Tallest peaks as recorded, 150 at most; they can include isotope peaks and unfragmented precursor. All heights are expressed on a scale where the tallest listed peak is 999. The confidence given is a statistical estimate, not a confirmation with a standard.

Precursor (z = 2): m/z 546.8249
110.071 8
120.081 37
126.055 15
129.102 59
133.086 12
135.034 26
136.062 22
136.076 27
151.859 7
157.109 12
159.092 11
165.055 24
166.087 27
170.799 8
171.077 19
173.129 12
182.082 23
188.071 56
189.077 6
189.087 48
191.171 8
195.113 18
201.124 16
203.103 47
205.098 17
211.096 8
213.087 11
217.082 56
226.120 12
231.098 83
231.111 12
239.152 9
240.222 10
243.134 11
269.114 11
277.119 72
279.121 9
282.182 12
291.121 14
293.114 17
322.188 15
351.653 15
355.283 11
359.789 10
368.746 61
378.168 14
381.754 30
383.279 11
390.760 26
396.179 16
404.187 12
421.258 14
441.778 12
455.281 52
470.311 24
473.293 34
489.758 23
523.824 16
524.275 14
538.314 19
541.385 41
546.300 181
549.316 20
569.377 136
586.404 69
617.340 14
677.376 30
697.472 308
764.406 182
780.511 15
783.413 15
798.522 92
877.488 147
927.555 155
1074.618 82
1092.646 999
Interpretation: RILSVKTEF
Match confidence: very high
Precursor mass error: +1.2 ppm; Intensity explained: 54%; Backbone bonds with an ion: 6 of 8; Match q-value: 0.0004; Protein: Protein Lines homolog 1 (LINS1, Q8NG48); Protein positions: 102-110; Order not fixed by the main ion series: R1-L3
Fragment assignments: 120.081 [imm(F)] | 166.087 [y1] | 277.119 [y2-H2O] | 355.283 [a3] | 378.168 [y3-H2O] | 383.279 [b3] | 390.760 [b7-H2O++] | 396.179 [y3] | 455.281 [b8-H2O++] | 470.311 [b4] | 524.275 [y4] | 538.314 [prec-NH3++] | 541.385 [a5] | 569.377 [b5] | 697.472 [b6] | 780.511 [b7-H2O] | 798.522 [b7] | 927.555 [b8] | 1092.646 [prec]
Probable co-eluting peptide: SEISQQVRF, 2+, precursor 547.29. Ions: 217.082 [b2] | 322.188 [y2] | 421.258 [y3] | 549.316 [y4] | 677.376 [y5] | 764.406 [y6] | 877.488 [y7]

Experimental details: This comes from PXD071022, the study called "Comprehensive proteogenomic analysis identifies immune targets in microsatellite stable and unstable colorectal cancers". Taxonomy: Homo sapiens. Sample conditions: material: primary tumor tissue (sigmoid colon); clinical group: colon adenocarcinoma; extract: HLA class I peptides (W6/32 immunoprecipitation). Protease: none. The spectra were recorded on Orbitrap Ascend.